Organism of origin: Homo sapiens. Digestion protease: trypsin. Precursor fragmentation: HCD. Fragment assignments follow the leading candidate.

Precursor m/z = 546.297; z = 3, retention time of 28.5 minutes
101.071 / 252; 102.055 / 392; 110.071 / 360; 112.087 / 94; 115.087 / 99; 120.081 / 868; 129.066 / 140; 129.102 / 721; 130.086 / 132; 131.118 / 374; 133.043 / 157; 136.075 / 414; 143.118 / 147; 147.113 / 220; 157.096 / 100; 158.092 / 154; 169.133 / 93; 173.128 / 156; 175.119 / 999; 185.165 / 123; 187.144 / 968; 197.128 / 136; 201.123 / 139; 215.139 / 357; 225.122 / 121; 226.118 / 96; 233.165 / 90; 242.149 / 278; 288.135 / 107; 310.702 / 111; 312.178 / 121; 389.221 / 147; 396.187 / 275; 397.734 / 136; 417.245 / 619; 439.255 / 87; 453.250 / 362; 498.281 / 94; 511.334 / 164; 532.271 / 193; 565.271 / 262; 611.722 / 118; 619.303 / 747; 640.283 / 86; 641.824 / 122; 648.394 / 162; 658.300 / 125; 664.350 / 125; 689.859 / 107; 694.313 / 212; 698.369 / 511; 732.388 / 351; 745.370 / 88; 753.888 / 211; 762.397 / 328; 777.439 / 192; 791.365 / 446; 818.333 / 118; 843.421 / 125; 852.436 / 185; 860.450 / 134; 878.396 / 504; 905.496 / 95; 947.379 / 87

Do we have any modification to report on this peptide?
No.

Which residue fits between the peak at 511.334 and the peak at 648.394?
Between the peaks lies a gap of 137.060, matching histidine (H), for which the residue mass is 137.059.

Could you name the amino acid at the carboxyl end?
Arginine, R.

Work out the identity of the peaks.
175.119 y1 +R, 417.245 y3 +LE, 532.271 y4 +D, 619.303 y5 +S, 732.388 y6 +I, 860.450 y7 +Q, 641.824 y10²⁺ +RHE, 698.369 y11²⁺ +I, 762.397 y12²⁺ +Q, 242.149 b2 +LQ, 511.334 b4 +IR, 648.394 b5 +H, 777.439 b6 +E, 389.221 b6²⁺, 905.496 b7 +Q, 453.250 b7²⁺, 158.092 y1-NH3, 843.421 y7-NH3, 689.859 y11-NH3²⁺, 753.888 y12-NH3²⁺, 225.122 b2-NH3, 173.128 int. IS-CO, 201.123 int. IS, 101.071 immonium Q, 102.055 immonium E, 110.071 immonium H, 112.087 immonium R-NH3

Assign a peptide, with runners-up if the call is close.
{"LQIRHEQISDLER": "almost certain, 99%"}

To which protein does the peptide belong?
Tripeptidyl-peptidase 2 (TPP2, P29144), residues 890 to 902.

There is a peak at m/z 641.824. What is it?
The signal at m/z 641.824 corresponds to y10²⁺, namely the last 10 residues (RHEQISDLER), charge 2+.

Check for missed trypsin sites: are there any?
1, on the C-terminal side of R4.

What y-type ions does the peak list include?
y1, y3, y4, y5, y6, y7, y10, y11 and y12.